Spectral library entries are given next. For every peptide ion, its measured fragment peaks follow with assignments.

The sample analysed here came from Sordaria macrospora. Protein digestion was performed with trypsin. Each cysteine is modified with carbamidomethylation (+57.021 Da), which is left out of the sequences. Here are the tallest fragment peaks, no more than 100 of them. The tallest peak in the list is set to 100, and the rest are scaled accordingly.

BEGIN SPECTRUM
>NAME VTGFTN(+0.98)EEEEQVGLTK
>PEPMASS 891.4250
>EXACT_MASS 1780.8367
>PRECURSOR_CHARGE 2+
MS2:
    [129.102,13%] y1-H2O
    [130.086,9%] y1-NH3
    [136.075,6%]
    [138.091,3%]
    [147.113,19%] y1
    [169.096,3%]
    [173.128,49%] a2
    [177.102,23%] int(GF-CO)
    [183.113,15%] b2-H2O
    [199.071,4%] int(TN(+0.98)-H2O)
    [201.123,56%] b2
    [205.097,14%] int(GF)
    [217.081,10%] int(TN(+0.98))
    [221.128,5%] int(FT-CO)
    [230.149,8%] a3
    [233.164,5%]
    [240.134,79%] b3-H2O
    [245.076,3%] int(N(+0.98)E)
    [248.160,45%] y2
    [249.123,10%] int(FT)
    [255.206,19%]
    [258.145,24%] b3
    [259.092,6%] int(EE)
    [261.123,6%]
    [261.158,2%]
    [278.149,9%]
    [288.134,9%] int(TGF-H2O)
    [303.169,10%]
    [306.144,35%] int(TGF)
    [310.175,6%]
    [328.110,3%]
    [341.183,2%]
    [346.124,11%] int(TN(+0.98)E)
    [359.205,6%]
    [360.192,6%]
    [361.243,9%] y3
    [377.218,55%] a4
    [389.182,21%]
    [405.214,8%] b4
    [407.192,12%] int(TGFT)
    [418.266,95%] y4
    [460.254,4%]
    [475.168,5%] int(TN(+0.98)EE)
    [488.248,10%] b5-H2O
    [506.260,7%] b5
    [517.333,42%] y5
    [522.223,4%]
    [532.200,3%]
    [603.275,3%] b6-H2O
    [615.248,3%]
    [627.382,3%] y6-H2O
    [628.365,10%] y6-NH3
    [633.239,3%]
    [645.393,24%] y6
    [680.818,4%]
    [687.890,4%]
    [689.319,6%] y12²⁺
    [689.818,19%]
    [732.319,6%] b7-H2O
    [735.447,4%]
    [737.423,3%]
    [754.354,3%]
    [761.259,3%]
    [774.438,29%] y7
    [782.856,10%] y14-NH3²⁺
    [833.383,4%] y15-NH3²⁺
    [843.293,3%]
    [859.321,3%]
    [861.302,5%]
    [885.448,4%]
    [902.454,11%]
    [903.479,43%] y8
    [960.367,7%]
    [1014.506,9%] y9-H2O
    [1032.520,70%] y9
    [1038.385,3%]
    [1046.530,4%]
    [1087.519,7%]
    [1131.456,3%]
    [1143.551,3%] y10-H2O
    [1144.547,10%]
    [1161.563,40%] y10
    [1163.546,3%]
    [1231.542,2%]
    [1259.574,12%] y11-NH3
    [1276.586,100%] y11
    [1278.558,6%]
    [1341.779,4%]
    [1359.616,4%] y12-H2O
    [1360.626,16%]
    [1366.633,10%]
    [1374.752,4%]
    [1377.634,78%] y12
    [1378.637,98%] y12 M+1
    [1379.606,9%]
    [1525.710,11%]
    [1564.699,9%] y14-NH3
    [1581.717,3%] y14
    [1582.727,39%]
    [1683.748,3%]
END SPECTRUM
ID confidence: secure